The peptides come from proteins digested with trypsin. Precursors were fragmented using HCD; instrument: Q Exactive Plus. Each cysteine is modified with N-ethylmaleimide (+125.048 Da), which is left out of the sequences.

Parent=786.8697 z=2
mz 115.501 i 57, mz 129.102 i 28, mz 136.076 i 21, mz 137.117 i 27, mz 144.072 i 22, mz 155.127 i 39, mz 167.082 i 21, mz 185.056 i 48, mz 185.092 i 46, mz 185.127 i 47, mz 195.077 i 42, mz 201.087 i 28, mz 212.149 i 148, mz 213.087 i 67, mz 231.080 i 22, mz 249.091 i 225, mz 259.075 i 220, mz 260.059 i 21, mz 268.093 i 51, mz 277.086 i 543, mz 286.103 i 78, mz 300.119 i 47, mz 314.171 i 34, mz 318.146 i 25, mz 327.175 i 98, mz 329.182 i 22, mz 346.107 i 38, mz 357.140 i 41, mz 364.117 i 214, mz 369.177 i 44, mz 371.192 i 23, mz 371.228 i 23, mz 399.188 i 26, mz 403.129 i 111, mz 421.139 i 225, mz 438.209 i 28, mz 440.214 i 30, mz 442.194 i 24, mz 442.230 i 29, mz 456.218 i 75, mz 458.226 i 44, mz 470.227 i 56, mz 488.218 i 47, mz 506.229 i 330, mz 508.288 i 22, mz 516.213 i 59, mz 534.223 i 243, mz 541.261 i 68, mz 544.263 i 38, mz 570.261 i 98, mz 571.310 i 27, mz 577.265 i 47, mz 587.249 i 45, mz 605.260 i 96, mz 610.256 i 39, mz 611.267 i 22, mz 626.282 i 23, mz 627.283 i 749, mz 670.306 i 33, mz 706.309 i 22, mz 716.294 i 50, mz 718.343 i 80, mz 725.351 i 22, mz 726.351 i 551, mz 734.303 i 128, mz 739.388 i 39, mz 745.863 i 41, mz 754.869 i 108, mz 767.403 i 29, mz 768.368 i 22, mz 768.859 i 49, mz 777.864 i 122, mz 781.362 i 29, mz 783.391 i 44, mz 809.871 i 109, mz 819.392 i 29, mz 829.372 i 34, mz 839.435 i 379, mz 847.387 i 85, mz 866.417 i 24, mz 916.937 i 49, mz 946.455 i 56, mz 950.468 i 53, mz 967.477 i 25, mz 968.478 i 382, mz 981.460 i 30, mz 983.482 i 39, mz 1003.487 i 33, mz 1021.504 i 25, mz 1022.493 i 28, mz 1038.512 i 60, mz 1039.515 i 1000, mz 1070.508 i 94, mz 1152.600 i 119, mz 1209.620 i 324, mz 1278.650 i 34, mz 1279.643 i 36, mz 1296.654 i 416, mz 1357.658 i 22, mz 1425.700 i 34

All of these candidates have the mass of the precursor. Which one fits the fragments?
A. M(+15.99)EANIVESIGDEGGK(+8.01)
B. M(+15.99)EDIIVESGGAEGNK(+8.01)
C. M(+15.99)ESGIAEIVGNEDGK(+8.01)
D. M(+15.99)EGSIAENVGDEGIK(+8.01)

Select C (M(+15.99)ESGIAEIVGNEDGK(+8.01)).

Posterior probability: 99%
Marked peaks: y1-H2O at 137.117, y1 at 155.127, internal IA at 185.127, internal AE at 201.087, y2 at 212.149, b2-CH4SO at 213.087, a2 at 249.091, b2-H2O at 259.075, b2 at 277.086, b3-CH4SO at 300.119, internal IAE at 314.171, y3 at 327.175, internal SGIA at 329.182, b3-H2O at 346.107, b4-CH4SO at 357.140, b3 at 364.117, internal GIAE at 371.192, b4-H2O at 403.129, b4 at 421.139, y4-H2O at 438.209, y4 at 456.218, b5-CH4SO at 470.227, a5 at 506.229, b5-H2O at 516.213, b5 at 534.223, b6-CH4SO at 541.261, y5 at 570.261, a6 at 577.265, b6-H2O at 587.249, b6 at 605.260, y6-NH3 at 610.256, y6 at 627.283, b7-CH4SO at 670.306, a7 at 706.309, b7-H2O at 716.294, y7 at 726.351, b7 at 734.303, p-CH4SO^2 at 754.869, p-H2O^2 at 777.864, b8-CH4SO at 783.391, a8 at 819.392, b8-H2O at 829.372, y8 at 839.435, b8 at 847.387, b9 at 946.455, y9-H2O at 950.468, y9 at 968.478, y10-H2O at 1021.504, y10-NH3 at 1022.493, y10 at 1039.515, y11 at 1152.600, y12 at 1209.620, y13-H2O at 1278.650, y13-H2O+i at 1279.643, y13 at 1296.654, y14 at 1425.700